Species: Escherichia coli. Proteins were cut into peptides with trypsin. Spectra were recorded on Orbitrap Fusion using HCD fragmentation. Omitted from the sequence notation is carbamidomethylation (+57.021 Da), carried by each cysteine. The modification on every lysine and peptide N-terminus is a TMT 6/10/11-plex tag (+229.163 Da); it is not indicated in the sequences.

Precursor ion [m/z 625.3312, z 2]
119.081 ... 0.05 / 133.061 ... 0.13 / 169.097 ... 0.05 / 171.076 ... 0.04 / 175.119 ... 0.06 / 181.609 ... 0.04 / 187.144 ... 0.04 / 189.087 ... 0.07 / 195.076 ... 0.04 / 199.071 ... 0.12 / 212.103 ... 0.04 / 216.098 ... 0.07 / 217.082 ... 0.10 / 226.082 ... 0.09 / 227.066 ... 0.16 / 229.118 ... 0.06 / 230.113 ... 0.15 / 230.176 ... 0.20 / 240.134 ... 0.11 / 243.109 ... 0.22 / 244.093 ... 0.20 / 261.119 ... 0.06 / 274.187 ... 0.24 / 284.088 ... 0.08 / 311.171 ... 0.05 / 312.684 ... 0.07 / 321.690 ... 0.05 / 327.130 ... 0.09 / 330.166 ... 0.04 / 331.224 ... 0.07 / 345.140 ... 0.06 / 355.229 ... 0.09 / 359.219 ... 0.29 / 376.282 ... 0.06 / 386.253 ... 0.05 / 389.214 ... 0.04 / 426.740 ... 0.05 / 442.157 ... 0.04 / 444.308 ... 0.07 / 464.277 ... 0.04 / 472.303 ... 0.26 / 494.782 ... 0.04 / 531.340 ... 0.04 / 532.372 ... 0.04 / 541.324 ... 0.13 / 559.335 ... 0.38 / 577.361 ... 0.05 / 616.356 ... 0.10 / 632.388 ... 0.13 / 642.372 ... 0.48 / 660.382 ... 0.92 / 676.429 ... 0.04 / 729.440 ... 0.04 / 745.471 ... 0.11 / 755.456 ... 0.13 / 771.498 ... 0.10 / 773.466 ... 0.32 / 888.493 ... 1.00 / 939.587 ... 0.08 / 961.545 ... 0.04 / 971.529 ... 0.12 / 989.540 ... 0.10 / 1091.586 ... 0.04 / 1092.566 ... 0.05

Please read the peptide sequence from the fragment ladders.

For the precursor at m/z 625.3312 in charge state 2+, the neutral mass is 1248.648 Da.

b series, read from the N-terminus, beginning at a proton (1.007):
b1 359.219: +358.212 = E with the terminal +229.16
b2 472.303: +113.084 = L/I
b3 559.335: +87.032 = S
b4 660.382: +101.047 = T
b5 773.466: +113.084 = L/I
b6 888.493: +115.027 = D
b7 989.540: +101.047 = T
From the end of the b ladder to the whole peptide (MH+, less water): 242.10 = maybe N + Q; order not shown

Putting the steps together: ELSTLDT[gap 242.10]. This is not a full sequence. Any L could be I.

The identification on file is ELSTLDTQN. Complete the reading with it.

QN weighs 242.102, for the gap of 242.10.
Whole peptide: calculated 1248.640 Da, measured 1248.648.

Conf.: confident
Peak annotations:
133.061 y1+
171.076 int(ST-H2O)
189.087 int(ST)
199.071 int(DT-H2O)
212.103 int(TQ-H2O)
217.082 int(DT)
229.118 int(LD)
230.113 int(TQ)
243.109 y2-H2O+
244.093 y2-NH3+
261.119 y2+
330.166 int(TLD)
331.224 a1+
345.140 y3-NH3+
359.219 b1+
444.308 a2+
472.303 b2+
531.340 a3+
541.324 b3-H2O+
559.335 b3+
632.388 a4+
642.372 b4-H2O+
660.382 b4+
745.471 a5+
755.456 b5-H2O+
773.466 b5+
888.493 b6+
961.545 a7+
971.529 b7-H2O+
989.540 b7+